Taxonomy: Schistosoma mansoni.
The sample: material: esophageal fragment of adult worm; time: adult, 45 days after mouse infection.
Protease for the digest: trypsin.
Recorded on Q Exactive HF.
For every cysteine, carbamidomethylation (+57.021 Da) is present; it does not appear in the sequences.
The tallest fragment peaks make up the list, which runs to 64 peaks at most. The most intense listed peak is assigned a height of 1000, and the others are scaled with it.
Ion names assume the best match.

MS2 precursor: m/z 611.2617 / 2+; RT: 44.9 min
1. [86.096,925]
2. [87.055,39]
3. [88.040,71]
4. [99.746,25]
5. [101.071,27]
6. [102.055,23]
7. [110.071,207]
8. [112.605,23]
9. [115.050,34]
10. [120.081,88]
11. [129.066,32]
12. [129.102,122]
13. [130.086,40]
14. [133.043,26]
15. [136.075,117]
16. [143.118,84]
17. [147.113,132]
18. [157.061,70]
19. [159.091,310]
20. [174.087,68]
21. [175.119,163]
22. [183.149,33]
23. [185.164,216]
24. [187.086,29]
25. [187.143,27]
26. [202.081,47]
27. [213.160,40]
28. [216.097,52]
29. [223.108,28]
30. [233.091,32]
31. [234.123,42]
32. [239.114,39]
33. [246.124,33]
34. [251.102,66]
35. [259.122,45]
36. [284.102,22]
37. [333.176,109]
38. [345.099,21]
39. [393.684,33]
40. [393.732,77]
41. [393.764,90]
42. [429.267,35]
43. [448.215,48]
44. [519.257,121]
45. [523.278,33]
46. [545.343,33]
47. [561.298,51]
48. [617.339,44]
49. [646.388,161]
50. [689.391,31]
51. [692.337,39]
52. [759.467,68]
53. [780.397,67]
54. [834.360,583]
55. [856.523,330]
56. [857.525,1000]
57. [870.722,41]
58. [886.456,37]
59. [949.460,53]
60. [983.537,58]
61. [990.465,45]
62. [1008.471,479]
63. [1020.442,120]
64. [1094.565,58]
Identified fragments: y1 (147.113), y3 (333.176), y4 (519.257), y7 (834.360), y8 (1020.442), b2 (202.081), y1-H2O (129.102), y1-NH3 (130.086), a1 (87.055), a2 (174.087), imm(E) (102.055), imm(W) (159.091)
First choice: NSWGEEWGEK
How sure: high, 99%
Mods: none
Molecular formula: C54H72N14O19
Monoisotopic mass: 1220.5098 Da
Protein: Cathepsin L3 (CL3, B4XC67)
Residues: 337-346
Species: Schistosoma mansoni
Neutral mass: 1220.509 Da